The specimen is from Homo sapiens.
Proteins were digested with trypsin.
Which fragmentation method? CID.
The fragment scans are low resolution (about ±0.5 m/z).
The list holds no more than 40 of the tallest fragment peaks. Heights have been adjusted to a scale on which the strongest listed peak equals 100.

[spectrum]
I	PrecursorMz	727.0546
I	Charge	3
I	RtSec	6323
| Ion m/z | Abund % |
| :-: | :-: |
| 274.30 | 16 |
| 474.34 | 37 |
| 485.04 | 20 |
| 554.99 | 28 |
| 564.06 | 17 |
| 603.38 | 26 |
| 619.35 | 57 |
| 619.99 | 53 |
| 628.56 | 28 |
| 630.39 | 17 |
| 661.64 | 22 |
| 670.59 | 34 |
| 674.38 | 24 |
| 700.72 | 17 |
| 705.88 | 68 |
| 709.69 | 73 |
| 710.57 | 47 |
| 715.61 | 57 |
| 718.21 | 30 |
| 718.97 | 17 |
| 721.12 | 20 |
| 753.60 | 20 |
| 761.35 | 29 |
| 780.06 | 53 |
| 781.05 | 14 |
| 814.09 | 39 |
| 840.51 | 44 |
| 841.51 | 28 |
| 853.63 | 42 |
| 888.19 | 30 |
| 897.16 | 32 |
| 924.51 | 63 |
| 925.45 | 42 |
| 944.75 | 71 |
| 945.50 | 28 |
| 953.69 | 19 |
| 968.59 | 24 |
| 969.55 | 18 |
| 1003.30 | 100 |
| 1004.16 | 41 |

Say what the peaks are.
y2	274.30
y4	474.34
b7^2+	485.04
b9-H2O^2+	554.99
b9^2+	564.06
y5	603.38
b10-H2O^2+	619.35
b10^2+	628.56
b4	630.39
y12^2+	670.59
y6	674.38
b11^2+	709.69
parent-H2O^3+	721.12
b12^2+	753.60
y7	761.35
b13-H2O^2+	780.06
b6	840.51
b6 iso1	841.51
b14^2+	853.63
b15-H2O^2+	888.19
b15^2+	897.16
y8	924.51
y8 iso1	925.45
b16-H2O^2+	944.75
b16^2+	953.69
b7	968.59
b7 iso1	969.55
b17^2+	1003.30

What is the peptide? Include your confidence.
(tmt)-ALTDPIQGTEYSAESLVR
Confidence: 99%

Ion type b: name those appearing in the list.
b4, b6, b7, b9, b10, b11, b12, b14, b15, b16 and b17.

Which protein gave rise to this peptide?
Mucosa-associated lymphoid tissue lymphoma translocation protein 1 (MALT1, Q9UDY8), residues 559 to 576.

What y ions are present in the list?
y2, y4, y5, y6, y7, y8 and y12.